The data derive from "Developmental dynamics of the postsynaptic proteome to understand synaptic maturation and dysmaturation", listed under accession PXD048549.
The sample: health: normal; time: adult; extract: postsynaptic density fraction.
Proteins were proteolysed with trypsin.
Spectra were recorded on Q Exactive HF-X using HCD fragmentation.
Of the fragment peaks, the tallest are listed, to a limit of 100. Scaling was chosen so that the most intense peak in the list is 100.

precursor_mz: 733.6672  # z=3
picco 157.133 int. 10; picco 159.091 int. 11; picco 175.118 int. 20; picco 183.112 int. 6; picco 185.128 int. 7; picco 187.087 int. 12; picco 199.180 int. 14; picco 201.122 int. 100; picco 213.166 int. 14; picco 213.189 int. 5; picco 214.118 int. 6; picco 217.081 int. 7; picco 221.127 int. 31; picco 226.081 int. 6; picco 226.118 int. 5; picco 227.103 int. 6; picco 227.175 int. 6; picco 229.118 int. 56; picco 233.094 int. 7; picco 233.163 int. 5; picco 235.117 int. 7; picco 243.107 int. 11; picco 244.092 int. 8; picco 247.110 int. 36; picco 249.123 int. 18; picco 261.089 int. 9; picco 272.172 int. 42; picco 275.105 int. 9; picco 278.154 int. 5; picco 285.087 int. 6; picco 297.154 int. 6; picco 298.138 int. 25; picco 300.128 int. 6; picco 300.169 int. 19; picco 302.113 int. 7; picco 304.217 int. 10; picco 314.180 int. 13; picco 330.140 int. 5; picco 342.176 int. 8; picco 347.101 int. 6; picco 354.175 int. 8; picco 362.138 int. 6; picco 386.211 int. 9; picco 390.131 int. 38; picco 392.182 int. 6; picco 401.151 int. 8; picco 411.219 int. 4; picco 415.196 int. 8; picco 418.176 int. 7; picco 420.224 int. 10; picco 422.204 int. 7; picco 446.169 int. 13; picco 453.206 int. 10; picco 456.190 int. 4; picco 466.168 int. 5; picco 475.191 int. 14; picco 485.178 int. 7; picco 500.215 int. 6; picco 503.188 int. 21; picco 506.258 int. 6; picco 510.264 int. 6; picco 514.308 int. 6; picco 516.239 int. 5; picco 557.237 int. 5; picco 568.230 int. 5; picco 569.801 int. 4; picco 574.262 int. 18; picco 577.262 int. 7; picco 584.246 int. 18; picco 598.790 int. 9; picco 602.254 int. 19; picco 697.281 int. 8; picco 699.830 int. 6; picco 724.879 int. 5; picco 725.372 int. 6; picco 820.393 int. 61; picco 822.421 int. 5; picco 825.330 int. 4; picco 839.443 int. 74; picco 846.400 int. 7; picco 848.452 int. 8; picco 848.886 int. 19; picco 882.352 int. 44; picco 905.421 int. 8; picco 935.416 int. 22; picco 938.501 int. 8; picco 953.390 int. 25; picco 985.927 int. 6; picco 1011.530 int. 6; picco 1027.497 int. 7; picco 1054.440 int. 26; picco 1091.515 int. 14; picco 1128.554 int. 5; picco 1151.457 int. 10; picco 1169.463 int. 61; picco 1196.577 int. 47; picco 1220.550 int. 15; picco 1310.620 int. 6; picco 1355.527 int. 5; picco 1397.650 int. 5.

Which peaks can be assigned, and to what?
y1: 175.118
y2: 272.172
y3: 386.211
y4: 514.308
y7: 839.443
y7++: 420.224
y8: 938.501
y10: 1196.577
y10++: 598.790
y11: 1310.620
y12: 1397.650
y14++: 820.393
y15++: 848.886
y16++: 905.421
y17++: 985.927
b2: 229.118
b3: 390.131
y6-NH3: 725.372
y7-NH3: 822.421
a2: 201.122
a3: 362.138
internal GNQ: 300.128
internal NQS: 330.140
internal C(+58.01)IGN: 446.169

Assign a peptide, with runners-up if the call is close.
1. DIC(+58.01)IGNQSNPC(+58.01)VPNNKNPR [very high, 99%]

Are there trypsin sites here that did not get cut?
Missed cleavages: 1; C-terminal to K16.

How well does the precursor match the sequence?
Referenced to the computed m/z of 733.6688, the error is -2.1 ppm.

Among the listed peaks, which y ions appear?
y1, y2, y3, y4, y7, y8, y10, y11, y12, y14, y15, y16 and y17.

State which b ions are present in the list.
b2 and b3.